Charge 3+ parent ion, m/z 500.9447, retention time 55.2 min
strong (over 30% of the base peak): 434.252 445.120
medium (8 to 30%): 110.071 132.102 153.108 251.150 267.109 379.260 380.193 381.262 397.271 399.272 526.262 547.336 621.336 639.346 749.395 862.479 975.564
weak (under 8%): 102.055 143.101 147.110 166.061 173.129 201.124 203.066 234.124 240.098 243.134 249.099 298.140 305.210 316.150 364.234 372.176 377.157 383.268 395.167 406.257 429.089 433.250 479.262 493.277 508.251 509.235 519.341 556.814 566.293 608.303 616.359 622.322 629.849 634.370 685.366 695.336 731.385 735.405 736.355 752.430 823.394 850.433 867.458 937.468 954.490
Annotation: 132.102 = y1 +L, 526.262 = y4 +HEQ, 639.346 = y5 +I, 752.430 = y6 +I, 867.458 = y7 +D, 954.490 = y8 +S, 434.252 = b1 +(+304.21)-E, 547.336 = b2 +L, 634.370 = b3 +S, 749.395 = b4 +D, 862.479 = b5 +I, 975.564 = b6 +I, 556.814 = b7²⁺ +H, 621.336 = b8²⁺ +E, 685.366 = b9²⁺ +Q, 243.134 = y2-NH3, 372.176 = y3-NH3, 508.251 = y4-H2O, 509.235 = y4-NH3, 622.322 = y5-NH3, 735.405 = y6-NH3, 850.433 = y7-NH3, 937.468 = y8-NH3, 616.359 = b3-H2O, 731.385 = b4-H2O, 406.257 = a1, 519.341 = a2, 173.129 = internal LS-CO, 201.124 = internal LS, 203.066 = internal SD, 249.099 = internal HE-H2O, 251.150 = internal IH, 267.109 = internal HE, 298.140 = internal LSD-H2O, 316.150 = internal LSD, 364.234 = internal IIH, 377.157 = internal HEQ-H2O, 380.193 = internal IHE, 395.167 = internal HEQ, 479.262 = internal DIIH, 493.277 = internal IIHE, 102.055 = imm E, 110.071 = imm H, 305.210 = tag ion
Candidate: (+304.21)-ELSDIIHEQL 50% / (+304.21)-ELSDIIHEQI 50%
The I/L forms fit the peaks equally well.
Precursor neutral mass: 1499.812 Da

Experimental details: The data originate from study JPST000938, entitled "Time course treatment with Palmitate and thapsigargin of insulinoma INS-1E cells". Sample: Rattus rattus. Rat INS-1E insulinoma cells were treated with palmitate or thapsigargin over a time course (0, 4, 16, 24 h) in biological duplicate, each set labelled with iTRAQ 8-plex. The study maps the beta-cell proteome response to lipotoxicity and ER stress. Sample conditions: material: INS-1E insulinoma cells; strain: INS-1E. Protease: trypsin. How were the spectra acquired? On LTQ Orbitrap Velos, using HCD.